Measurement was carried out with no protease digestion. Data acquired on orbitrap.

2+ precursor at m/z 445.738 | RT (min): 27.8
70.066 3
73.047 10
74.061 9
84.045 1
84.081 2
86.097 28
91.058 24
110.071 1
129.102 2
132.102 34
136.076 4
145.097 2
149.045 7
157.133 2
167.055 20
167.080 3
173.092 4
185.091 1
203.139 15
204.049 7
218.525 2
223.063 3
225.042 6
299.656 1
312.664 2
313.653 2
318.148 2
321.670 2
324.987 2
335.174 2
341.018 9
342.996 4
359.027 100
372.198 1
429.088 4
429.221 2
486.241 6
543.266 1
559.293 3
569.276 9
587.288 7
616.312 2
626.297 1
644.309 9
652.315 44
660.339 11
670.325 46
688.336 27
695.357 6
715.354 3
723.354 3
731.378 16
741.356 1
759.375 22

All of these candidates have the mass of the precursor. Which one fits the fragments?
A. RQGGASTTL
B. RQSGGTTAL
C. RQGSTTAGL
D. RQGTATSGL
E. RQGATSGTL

The answer is B, RQSGGTTAL.

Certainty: confident, 99%
Peaks accounted for: 132.102: y1 +L, 203.139: y2 +A, 372.198: b3 +RQS, 429.221: b4 +G, 486.241: b5 +G, 587.288: b6 +T, 688.336: b7 +T, 759.375: b8 +A, 569.276: b6-H2O, 670.325: b7-H2O, 741.356: b8-H2O, 559.293: a6, 660.339: a7, 731.378: a8, 74.061: T immonium, 84.045: Q-NH3 immonium, 86.097: L/I immonium